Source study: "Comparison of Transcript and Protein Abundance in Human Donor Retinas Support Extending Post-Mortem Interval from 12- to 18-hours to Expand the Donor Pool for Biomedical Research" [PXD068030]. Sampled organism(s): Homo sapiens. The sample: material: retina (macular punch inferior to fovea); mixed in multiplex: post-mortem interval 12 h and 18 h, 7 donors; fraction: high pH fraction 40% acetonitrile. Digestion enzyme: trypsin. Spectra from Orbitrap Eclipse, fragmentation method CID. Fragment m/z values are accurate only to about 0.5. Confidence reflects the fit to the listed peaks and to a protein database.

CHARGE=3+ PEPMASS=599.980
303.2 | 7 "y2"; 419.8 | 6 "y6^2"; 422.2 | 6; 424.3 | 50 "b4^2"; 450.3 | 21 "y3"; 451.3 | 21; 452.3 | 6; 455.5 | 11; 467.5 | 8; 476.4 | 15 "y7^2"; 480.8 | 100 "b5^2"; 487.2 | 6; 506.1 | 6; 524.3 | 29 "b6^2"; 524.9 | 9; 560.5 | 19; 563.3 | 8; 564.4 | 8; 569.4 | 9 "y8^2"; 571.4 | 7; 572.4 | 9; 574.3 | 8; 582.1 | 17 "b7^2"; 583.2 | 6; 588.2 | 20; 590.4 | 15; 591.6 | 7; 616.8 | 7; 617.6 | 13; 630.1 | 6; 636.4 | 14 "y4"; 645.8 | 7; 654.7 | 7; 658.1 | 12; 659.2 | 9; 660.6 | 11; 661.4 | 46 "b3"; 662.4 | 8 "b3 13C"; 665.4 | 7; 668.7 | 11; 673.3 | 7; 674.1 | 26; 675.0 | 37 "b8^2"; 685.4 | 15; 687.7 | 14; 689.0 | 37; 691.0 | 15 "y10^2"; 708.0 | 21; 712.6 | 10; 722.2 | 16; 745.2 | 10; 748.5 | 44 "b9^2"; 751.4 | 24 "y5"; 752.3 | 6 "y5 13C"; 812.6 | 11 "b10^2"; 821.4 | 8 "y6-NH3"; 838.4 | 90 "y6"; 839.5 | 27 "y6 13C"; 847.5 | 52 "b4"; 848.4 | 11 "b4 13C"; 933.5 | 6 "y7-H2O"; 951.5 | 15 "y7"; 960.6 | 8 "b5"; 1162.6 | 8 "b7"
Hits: {"[TMTpro]-LDQWLSDWFQR": "99%"}
Mods: a TMTpro tag on the N-terminus | Chemical formula: C78[13C]7H121N19[15N]2O22 | Calculated monoisotopic mass: 1796.9171 Da | Matched intensity: 62% | Bond coverage: 9 of 10 | Protein: 1-phosphatidylinositol 4,5-bisphosphate phosphodiesterase delta-4 (PLCD4, Q9BRC7) | Location: 135-145 | Taxon: Homo sapiens | Order not shown by the fragments: D2-Q3